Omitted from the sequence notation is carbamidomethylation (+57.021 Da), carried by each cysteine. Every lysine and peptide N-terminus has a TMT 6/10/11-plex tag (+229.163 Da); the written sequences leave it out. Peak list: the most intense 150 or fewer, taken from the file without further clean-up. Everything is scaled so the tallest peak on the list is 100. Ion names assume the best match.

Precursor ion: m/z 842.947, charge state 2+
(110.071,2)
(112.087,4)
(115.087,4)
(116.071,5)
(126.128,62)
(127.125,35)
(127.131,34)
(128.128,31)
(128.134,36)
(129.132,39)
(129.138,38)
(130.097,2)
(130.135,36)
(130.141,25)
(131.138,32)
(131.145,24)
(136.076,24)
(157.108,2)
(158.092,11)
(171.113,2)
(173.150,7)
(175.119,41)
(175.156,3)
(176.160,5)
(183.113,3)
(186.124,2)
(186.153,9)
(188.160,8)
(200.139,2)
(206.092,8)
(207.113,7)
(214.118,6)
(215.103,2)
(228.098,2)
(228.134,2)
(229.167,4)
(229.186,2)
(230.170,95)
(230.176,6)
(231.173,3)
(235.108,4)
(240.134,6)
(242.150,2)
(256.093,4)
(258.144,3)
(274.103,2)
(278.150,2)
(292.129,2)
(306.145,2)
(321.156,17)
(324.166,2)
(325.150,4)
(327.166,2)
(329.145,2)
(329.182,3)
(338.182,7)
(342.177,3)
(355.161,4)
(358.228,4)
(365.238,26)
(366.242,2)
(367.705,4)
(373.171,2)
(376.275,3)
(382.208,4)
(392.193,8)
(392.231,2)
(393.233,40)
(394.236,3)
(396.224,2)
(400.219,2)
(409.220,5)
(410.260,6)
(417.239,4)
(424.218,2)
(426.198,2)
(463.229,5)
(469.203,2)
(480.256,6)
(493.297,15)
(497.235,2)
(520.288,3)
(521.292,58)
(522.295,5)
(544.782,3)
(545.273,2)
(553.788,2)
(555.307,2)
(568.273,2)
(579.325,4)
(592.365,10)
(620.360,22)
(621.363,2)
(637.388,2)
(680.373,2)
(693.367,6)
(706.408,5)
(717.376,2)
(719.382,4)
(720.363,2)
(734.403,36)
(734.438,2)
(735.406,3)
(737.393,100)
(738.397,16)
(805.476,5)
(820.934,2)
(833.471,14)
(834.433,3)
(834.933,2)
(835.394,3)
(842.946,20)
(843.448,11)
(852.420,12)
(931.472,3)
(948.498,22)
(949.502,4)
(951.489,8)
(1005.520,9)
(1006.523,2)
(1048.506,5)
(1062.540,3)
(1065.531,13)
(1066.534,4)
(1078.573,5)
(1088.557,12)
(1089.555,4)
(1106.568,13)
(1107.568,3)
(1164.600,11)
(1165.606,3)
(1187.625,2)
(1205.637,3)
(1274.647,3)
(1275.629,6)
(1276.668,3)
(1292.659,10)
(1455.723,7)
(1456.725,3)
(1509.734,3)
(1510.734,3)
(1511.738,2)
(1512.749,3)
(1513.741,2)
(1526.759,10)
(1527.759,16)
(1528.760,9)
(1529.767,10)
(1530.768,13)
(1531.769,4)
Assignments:
y_1 +R	175.119
y_2 +Y	338.182
y_3 +A	409.220
y_4 +A	480.256
y_5 +V	579.325
y_6 +T	680.373
y_7 +G	737.393
y_8 +D	852.420
y_9 +V	951.489
y_10 +N	1065.531
y_11 +V	1164.600
y_12 +Q	1292.659
b_1 +Y	393.233
b_2 +Q	521.292
b_3 +V	620.360
b_4 +N	734.403
b_5 +V	833.471
b_6 +D	948.498
b_7 +G	1005.520
b_8 +T	1106.568
b_9 +V	1205.637
b_10 +A	1276.668
y_1-H2O	157.108
y_1-NH3	158.092
y_2-NH3	321.156
y_3-NH3	392.193
y_4-NH3	463.229
y_7-H2O	719.382
y_7-NH3	720.363
y_8-NH3	835.394
y_10-NH3	1048.506
y_12-H2O	1274.647
y_12-NH3	1275.629
b_4-NH3	717.376
b_6-NH3	931.472
b_8-H2O	1088.557
b_9-H2O	1187.625
a_1	365.238
a_2	493.297
a_3	592.365
a_4	706.408
a_5	805.476
a_8	1078.573
prec-NH3++	834.433
prec++	842.946
int(VA)	171.113
int(VN-CO)	186.124
int(QV-CO)	200.139
int(AY-CO)	207.113
int(VN)	214.118
int(VD)	215.103
int(QV)	228.134
int(AY)	235.108
int(GTV-H2O)	240.134
int(VAA)	242.150
int(DGT-H2O)	256.093
int(GTV)	258.144
int(DGT)	274.103
int(AAY)	306.145
int(NVD)	329.145
int(GTVA)	329.182
int(QVN)	342.177
int(VDGT)	373.171
R-NH3 immonium	112.087
Y immonium	136.076
cleaved tag	230.170
tag reporter	126.128
tag reporter	127.125
tag reporter	127.131
tag reporter	128.128
tag reporter	128.134
tag reporter	129.132
tag reporter	129.138
tag reporter	130.135
tag reporter	130.141
tag reporter	131.138
tag reporter	131.145
cleaved tag iso1	231.173
a_1 iso1	366.242
b_1 iso1	394.236
b_2 iso1	522.295
b_3 iso1	621.363
b_4 iso1	735.406
y_7 iso1	738.397
prec-NH3++ iso1	834.933
prec++ iso1	843.448
b_6 iso1	949.502
b_7 iso1	1006.523
y_10 iso1	1066.534
b_8-H2O iso1	1089.555
b_8 iso1	1107.568
y_11 iso1	1165.606
What it could be:
1) YQVNVDGTVAAYR [99%]
Share of listed intensity explained: 84%
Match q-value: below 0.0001
Species: Homo sapiens
Measured neutral mass: 1683.879 Da

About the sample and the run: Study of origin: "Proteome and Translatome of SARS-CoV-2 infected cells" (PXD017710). Organism(s): Homo sapiens. Recorded for this sample: run type: fraction series; material: cells; fraction: 3. Proteolytic enzyme: trypsin. Peptides were fragmented with HCD and the spectra were recorded on Q Exactive HF.